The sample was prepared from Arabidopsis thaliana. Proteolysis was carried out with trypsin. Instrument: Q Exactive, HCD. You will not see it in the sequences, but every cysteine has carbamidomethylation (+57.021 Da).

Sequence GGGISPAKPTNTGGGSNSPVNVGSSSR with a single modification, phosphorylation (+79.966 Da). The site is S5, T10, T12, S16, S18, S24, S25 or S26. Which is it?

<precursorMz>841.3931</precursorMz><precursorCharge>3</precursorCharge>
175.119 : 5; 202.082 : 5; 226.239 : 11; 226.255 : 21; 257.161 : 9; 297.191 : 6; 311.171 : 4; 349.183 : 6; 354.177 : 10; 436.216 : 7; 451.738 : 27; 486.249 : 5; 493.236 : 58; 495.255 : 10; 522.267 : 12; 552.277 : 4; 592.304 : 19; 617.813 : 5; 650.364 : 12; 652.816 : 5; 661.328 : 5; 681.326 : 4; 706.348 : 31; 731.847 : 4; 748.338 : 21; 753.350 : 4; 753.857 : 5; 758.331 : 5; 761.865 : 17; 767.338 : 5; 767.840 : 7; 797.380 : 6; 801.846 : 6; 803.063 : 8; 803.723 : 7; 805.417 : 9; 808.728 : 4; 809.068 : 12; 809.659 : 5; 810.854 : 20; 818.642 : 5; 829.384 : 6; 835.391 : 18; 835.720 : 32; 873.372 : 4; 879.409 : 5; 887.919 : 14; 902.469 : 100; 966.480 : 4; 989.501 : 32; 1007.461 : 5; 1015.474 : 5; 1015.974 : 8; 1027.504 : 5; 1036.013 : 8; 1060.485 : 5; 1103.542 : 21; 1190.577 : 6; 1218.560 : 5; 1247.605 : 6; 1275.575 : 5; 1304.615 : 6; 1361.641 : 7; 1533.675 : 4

What is seen for b8 at 748.338, y19²⁺ at 887.919 and y22²⁺ at 1036.013 fits S5 and does not fit T10. Checked against b8 at 748.338, y19²⁺ at 887.919 and y22²⁺ at 1036.013: S5 fits, no fit for T12. When tested against b8 at 748.338, y19²⁺ at 887.919 and y22²⁺ at 1036.013, the placement at S5 holds and the placement at S16 does not. S5 is the modified position, so the peptide reads GGGIS(ph)PAKPTNTGGGSNSPVNVGSSSR.

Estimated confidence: 0.99
Peak identities: 175.119 y1 | 349.183 y3 | 436.216 y4 | 493.236 y5 | 592.304 y6 | 706.348 y7 | 805.417 y8 | 902.469 y9 | 451.738 y9²⁺ | 989.501 y10 | 495.255 y10²⁺ | 1103.542 y11 | 552.277 y11²⁺ | 1190.577 y12 | 1247.605 y13 | 1304.615 y14 | 652.816 y14²⁺ | 1361.641 y15 | 681.326 y15²⁺ | 731.847 y16²⁺ | 887.919 y19²⁺ | 1036.013 y22²⁺ | 748.338 b8 | 1060.485 b11 | 1218.560 b13 | 1275.575 b14 | 1533.675 b17 | 767.338 b17²⁺ | 810.854 b18²⁺ | 1015.474 b22²⁺ | 486.249 y10-H2O²⁺ | 879.409 y19-NH3²⁺ | 1027.504 y22-NH3²⁺ | 354.177 b5-H3PO4 | 522.267 b7-H3PO4 | 650.364 b8-H3PO4 | 617.813 b15-H3PO4²⁺ | 661.328 b16-H3PO4²⁺ | 758.331 b17-H2O²⁺ | 761.865 b18-H3PO4²⁺ | 801.846 b18-H2O²⁺ | 966.480 b22-H3PO4²⁺ | 808.728 p-H3PO4³⁺ | 835.391 p-H2O³⁺ | 835.720 p-NH3³⁺ | 202.082 internal SN | 297.191 internal PAK | 311.171 internal PVN | 767.840 b17²⁺ iso1 | 809.068 p-H3PO4³⁺ iso1 | 1015.974 b22²⁺ iso1